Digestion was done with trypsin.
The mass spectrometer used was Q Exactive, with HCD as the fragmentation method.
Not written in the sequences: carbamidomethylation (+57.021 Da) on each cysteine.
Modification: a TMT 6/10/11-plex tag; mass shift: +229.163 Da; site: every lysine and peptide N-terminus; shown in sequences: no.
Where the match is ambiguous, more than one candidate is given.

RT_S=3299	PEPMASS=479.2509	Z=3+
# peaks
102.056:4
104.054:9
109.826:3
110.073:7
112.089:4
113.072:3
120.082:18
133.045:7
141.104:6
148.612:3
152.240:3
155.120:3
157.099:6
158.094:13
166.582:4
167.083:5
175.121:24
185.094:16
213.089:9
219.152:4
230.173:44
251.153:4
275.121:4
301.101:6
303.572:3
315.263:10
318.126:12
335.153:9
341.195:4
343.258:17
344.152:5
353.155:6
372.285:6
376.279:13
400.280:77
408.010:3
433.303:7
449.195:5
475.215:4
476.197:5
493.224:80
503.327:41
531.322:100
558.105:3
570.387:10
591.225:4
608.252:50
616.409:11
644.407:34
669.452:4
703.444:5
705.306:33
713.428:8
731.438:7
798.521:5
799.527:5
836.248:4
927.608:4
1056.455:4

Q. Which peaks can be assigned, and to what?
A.
175.121 y1
335.153 y2
493.224 y4
608.252 y5
705.306 y6
353.155 y6^2+
343.258 b1
400.280 b2
531.322 b3
644.407 b4
731.438 b5
158.094 y1-NH3
318.126 y2-NH3
475.215 y4-H2O
476.197 y4-NH3
591.225 y5-NH3
344.152 y6-H2O^2+
713.428 b5-H2O
315.263 a1
372.285 a2
503.327 a3
616.409 a4
703.444 a5
157.099 SP-CO internal
167.083 SP-H2O internal
185.094 SP internal
213.089 PD internal
104.054 imm M
112.089 imm R-NH3
133.045 imm C(cam)
230.173 whole tag

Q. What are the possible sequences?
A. LGMLSPDGTCR
Assignment confidence: 0.99